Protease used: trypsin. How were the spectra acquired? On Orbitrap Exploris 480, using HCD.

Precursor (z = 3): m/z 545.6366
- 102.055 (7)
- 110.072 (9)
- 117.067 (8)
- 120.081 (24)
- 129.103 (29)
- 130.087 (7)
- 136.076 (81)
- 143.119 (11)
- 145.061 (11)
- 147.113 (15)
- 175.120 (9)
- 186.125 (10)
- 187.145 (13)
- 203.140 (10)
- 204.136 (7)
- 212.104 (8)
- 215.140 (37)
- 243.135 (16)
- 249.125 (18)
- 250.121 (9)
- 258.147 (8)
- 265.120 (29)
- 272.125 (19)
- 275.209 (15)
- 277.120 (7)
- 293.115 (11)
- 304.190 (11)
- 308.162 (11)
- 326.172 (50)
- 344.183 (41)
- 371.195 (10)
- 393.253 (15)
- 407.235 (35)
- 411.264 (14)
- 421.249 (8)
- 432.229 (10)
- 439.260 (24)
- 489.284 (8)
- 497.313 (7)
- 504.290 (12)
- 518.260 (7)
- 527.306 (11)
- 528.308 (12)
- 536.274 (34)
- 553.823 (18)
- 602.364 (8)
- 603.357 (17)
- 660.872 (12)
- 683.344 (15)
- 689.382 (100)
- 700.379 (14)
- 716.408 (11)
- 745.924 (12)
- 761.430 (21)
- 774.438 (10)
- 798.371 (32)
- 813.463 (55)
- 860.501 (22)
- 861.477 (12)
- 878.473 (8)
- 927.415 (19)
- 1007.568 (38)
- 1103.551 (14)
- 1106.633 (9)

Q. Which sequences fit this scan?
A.
1. SGIGDVVFVTNRDKK (secure, 99%)

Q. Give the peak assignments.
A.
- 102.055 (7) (none)
- 110.072 (9) (none)
- 117.067 (8) (a2)
- 120.081 (24) (F immonium)
- 129.103 (29) (y1-H2O)
- 130.087 (7) (y1-NH3)
- 136.076 (81) (none)
- 143.119 (11) (none)
- 145.061 (11) (b2)
- 147.113 (15) (y1)
- 175.120 (9) (none)
- 186.125 (10) (none)
- 187.145 (13) (none)
- 203.140 (10) (none)
- 204.136 (7) (none)
- 212.104 (8) (none)
- 215.140 (37) (none)
- 243.135 (16) (none)
- 249.125 (18) (none)
- 250.121 (9) (none)
- 258.147 (8) (b3)
- 265.120 (29) (none)
- 272.125 (19) (int GDV)
- 275.209 (15) (y2)
- 277.120 (7) (none)
- 293.115 (11) (none)
- 304.190 (11) (none)
- 308.162 (11) (none)
- 326.172 (50) (none)
- 344.183 (41) (none)
- 371.195 (10) (int GDVV)
- 393.253 (15) (none)
- 407.235 (35) (none)
- 411.264 (14) (none)
- 421.249 (8) (none)
- 432.229 (10) (none)
- 439.260 (24) (none)
- 489.284 (8) (none)
- 497.313 (7) (none)
- 504.290 (12) (y8++)
- 518.260 (7) (none)
- 527.306 (11) (none)
- 528.308 (12) (none)
- 536.274 (34) (none)
- 553.823 (18) (y9++)
- 602.364 (8) (none)
- 603.357 (17) (y10++)
- 660.872 (12) (y11++)
- 683.344 (15) (none)
- 689.382 (100) (y12++)
- 700.379 (14) (none)
- 716.408 (11) (none)
- 745.924 (12) (y13++)
- 761.430 (21) (y6)
- 774.438 (10) (y14++)
- 798.371 (32) (none)
- 813.463 (55) (none)
- 860.501 (22) (y7)
- 861.477 (12) (none)
- 878.473 (8) (none)
- 927.415 (19) (none)
- 1007.568 (38) (y8)
- 1103.551 (14) (none)
- 1106.633 (9) (y9)